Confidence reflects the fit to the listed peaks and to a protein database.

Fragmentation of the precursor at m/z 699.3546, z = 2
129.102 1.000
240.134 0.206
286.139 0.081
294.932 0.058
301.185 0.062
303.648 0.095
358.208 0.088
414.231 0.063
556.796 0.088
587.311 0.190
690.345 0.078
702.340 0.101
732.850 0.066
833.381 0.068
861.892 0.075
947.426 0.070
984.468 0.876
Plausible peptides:
1. VGEKPANDGTAGPGK - 0.90
Precursor error: -0.0 ppm | Bonds covered: 6 of 14 | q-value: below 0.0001 | Protein: Transcription elongation factor GreA (greA, A0A9R0P5M4) | Protein positions: 79-93 | Precursor neutral mass: 1396.695 Da
Peak labels:
  129.102 a2
  286.139 b3
  301.185 y3
  358.208 y4
  414.231 b4
  587.311 y7
  690.345 parent-18^2
  702.340 y8
  984.468 y11

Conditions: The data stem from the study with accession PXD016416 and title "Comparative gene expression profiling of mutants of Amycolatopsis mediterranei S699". This sample is of Amycolatopsis mediterranei S699 origin. Sample conditions: material: cells. The protein sample was treated with trypsin for digestion. Instrument used: Q Exactive.